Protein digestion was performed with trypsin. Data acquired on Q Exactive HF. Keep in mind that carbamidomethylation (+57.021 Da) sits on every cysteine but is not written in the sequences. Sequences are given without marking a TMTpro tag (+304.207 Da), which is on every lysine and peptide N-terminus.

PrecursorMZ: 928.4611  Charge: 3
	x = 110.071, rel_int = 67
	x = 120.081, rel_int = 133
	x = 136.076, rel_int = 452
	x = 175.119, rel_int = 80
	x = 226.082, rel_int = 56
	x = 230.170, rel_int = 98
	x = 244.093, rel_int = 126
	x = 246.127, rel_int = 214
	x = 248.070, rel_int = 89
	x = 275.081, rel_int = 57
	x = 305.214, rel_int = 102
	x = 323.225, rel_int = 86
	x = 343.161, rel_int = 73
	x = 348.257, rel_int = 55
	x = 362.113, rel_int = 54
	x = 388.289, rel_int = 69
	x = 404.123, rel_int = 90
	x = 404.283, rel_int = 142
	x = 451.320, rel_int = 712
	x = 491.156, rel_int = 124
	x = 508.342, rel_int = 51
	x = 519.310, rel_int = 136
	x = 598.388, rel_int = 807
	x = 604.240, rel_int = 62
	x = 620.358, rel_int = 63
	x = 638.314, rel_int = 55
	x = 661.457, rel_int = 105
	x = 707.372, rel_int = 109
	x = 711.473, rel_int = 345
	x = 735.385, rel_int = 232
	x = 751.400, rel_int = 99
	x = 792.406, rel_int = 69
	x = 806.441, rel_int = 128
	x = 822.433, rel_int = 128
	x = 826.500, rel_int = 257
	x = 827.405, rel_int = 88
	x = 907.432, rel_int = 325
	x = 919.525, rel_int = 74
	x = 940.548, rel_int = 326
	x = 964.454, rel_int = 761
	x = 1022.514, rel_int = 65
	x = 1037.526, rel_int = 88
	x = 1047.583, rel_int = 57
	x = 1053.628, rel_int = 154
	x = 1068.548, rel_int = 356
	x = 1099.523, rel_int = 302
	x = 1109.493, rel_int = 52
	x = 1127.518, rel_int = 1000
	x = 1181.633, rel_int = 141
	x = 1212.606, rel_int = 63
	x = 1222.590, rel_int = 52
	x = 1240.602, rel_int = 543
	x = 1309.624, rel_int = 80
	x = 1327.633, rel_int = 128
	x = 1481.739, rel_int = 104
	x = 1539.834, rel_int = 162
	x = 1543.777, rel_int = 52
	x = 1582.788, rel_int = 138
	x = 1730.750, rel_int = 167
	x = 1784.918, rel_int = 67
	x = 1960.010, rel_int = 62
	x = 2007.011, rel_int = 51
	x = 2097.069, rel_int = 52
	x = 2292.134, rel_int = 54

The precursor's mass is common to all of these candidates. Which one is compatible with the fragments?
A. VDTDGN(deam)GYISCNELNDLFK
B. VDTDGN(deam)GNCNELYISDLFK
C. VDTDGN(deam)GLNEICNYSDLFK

Candidate A: VDTDGN(deam)GYISCNELNDLFK. b and y ions matched to peaks: 18 for A, 11 for B and 11 for C.

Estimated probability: 99%
Fragment matches: 451.320 y1, 598.388 y2, 711.473 y3, 826.500 y4, 940.548 y5, 1053.628 y6, 1543.777 y10, 404.283 b1, 519.310 b2, 620.358 b3, 735.385 b4, 792.406 b5, 907.432 b6, 964.454 b7, 1127.518 b8, 1240.602 b9, 1327.633 b10, 1730.750 b13, 1222.590 b9-18, 1309.624 b10-18, 1099.523 a8, 1212.606 a9, 226.082 int(NE-18), 244.093 int(NE), 248.070 int(SC), 275.081 int(CN), 343.161 int(LND), 362.113 int(SCN), 404.123 int(CNE), 491.156 int(SCNE), 120.081 Imm-F, 136.076 Imm-Y, 305.214 intact tag